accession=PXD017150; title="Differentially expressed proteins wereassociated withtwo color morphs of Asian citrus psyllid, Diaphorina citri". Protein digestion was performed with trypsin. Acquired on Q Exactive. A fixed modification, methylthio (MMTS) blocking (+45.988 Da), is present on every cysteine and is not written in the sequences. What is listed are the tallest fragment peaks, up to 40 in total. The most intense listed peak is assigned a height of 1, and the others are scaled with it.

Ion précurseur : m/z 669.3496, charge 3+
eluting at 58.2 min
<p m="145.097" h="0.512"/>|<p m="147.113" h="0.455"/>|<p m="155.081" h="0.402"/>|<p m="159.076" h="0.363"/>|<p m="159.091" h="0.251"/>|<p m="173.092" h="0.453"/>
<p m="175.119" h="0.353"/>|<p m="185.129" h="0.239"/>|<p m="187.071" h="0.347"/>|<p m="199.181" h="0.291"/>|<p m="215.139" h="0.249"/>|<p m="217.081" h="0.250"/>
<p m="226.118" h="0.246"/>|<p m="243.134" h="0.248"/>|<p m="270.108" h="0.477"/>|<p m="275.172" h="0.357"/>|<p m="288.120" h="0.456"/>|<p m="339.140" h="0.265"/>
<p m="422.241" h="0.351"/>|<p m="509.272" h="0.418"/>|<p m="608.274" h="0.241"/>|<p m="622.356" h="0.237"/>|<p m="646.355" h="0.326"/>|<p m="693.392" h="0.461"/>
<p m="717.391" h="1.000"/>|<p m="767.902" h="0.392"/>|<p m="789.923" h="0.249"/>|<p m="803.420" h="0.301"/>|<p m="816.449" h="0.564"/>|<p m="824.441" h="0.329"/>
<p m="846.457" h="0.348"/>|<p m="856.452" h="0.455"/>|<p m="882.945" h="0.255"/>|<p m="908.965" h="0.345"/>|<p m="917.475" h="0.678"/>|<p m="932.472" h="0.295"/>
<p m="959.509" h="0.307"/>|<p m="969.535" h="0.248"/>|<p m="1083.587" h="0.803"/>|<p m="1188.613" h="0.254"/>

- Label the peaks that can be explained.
  - a2, 145.10
- y1, 147.11
- b2-H2O, 155.08
- internal-DA-CO, 159.08
- b2, 173.09
- internal-AL, 185.13
- internal-DA, 187.07
- internal-TD, 217.08
- b3-H2O, 270.11
- y3, 275.17
- b3, 288.12
- internal-SNH, 339.14
- y4, 422.24
- y5, 509.27
- y6, 622.36
- y7, 693.39
- y14++, 767.90
- y15++, 824.44
- y8, 856.45
- y17-NH3++, 908.97
- y17++, 917.48
- y9, 969.54
- y10, 1083.59

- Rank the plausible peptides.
  ATDALSNHINIYALSFGAK [very high]

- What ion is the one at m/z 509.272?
  The ion y5 gives the peak at m/z 509.272; it corresponds to the last 5 residues (SFGAK), charge 1+.

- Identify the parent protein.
  Flocculation protein FLO11-like (LOC103510466, A0A3Q0IVL7), residues 678 to 696.